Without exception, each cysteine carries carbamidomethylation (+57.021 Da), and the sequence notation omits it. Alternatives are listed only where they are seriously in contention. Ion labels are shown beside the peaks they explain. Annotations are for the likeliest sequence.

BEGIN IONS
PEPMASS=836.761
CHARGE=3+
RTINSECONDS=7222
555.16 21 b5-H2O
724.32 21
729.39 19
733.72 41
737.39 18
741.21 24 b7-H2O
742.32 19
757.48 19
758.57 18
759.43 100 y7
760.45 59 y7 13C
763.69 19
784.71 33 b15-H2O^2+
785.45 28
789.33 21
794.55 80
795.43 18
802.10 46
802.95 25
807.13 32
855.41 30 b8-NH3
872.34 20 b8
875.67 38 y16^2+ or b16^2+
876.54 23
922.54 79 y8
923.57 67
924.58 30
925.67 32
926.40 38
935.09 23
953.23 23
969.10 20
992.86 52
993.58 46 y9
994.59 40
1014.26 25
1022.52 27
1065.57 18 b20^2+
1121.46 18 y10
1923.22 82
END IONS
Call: EEENASVIDSAELQAYPALVVEK[Label:2H(4)], 0.90
Modified residues: a SILAC label on K23
Chemical formula: C109H170[2H]4N26O41
Calculated monoisotopic mass: 2507.2581 Da
Explained intensity: 35%
Measured neutral mass: 2507.261 Da

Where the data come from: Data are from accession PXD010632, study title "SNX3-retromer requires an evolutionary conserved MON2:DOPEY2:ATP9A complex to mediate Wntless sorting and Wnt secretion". Source organism: Homo sapiens. Sample details: strain: RPE-1; material: cell lysate; extract: GFP nanotrap immunoprecipitation; silac channels: GFP (light), GFP-SNX3 (medium), GFP-SNX12 (heavy). Proteins were cut into peptides with trypsin. Fragmentation by CID; spectra measured on LTQ Orbitrap Velos. Fragment masses are of low resolution, good to about 0.5 m/z.